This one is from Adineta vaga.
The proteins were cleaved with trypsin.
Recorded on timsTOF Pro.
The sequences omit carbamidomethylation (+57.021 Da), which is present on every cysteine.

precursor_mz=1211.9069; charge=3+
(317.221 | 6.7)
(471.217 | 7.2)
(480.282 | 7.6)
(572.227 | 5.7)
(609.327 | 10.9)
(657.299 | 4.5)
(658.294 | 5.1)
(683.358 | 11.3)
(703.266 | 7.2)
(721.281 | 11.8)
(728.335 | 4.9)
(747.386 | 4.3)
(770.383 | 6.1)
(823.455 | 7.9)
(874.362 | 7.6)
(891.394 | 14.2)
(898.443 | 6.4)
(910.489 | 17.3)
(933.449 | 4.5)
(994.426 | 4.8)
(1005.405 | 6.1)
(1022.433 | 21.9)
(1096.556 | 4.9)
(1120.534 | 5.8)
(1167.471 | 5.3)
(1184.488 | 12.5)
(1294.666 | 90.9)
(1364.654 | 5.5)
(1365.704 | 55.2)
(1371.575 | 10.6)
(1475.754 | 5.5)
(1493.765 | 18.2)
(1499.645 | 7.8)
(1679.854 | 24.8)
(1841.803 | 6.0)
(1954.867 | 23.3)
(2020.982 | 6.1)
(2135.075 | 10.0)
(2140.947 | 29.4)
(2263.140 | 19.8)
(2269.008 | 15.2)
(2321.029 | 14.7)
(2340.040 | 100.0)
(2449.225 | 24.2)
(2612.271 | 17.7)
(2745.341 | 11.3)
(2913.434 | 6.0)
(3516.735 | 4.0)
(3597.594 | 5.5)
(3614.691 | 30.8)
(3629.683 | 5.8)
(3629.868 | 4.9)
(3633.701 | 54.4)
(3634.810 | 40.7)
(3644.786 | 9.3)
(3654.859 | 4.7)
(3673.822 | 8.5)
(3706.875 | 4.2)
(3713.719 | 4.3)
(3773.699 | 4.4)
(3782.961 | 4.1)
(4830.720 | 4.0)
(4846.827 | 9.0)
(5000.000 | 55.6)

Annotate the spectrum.
317.22 is y_3; 480.28 is y_4; 609.33 is y_5; 823.46 is y_7; 910.49 is y_8; 1096.56 is y_9; 1294.67 is y_11; 1365.70 is y_12; 683.36 is y_12 2+; 1493.77 is y_13; 747.39 is y_13 2+; 1679.85 is y_14; 2135.08 is y_18; 2263.14 is y_19; 2449.23 is y_20; 2612.27 is y_21; 2913.43 is y_24; 721.28 is b_7; 891.39 is b_9; 1022.43 is b_10; 1371.58 is b_12; 1499.65 is b_13; 1841.80 is b_16; 1954.87 is b_17; 2140.95 is b_18; 2269.01 is b_19; 2340.04 is b_20; 1475.75 is y_13-H2O; 572.23 is b_6-H2O; 703.27 is b_7-H2O; 874.36 is b_9-NH3; 1005.41 is b_10-NH3; 1167.47 is b_11-H2O; 3633.70 is precursor; 471.22 is internal QIND

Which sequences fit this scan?
TSEGNTMGLMYWQINDIWQAPTWSTIEYGLK
Estimated probability: 0.99

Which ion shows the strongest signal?
m/z: 2340.040 | Ion: b_20 | Description: the first 20 residues (TSEGNTMGLMYWQINDIWQA), charge 1+

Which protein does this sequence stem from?
beta-mannosidase (BJG266_LOCUS6134, A0A813TZF1, Adineta steineri), residues 1370 to 1400; it is shared, with other genes numbering 6.

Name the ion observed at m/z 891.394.
m/z 891.394 is identified as b_9, representing the first 9 residues (TSEGNTMGL), charge 1+.

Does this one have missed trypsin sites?
None.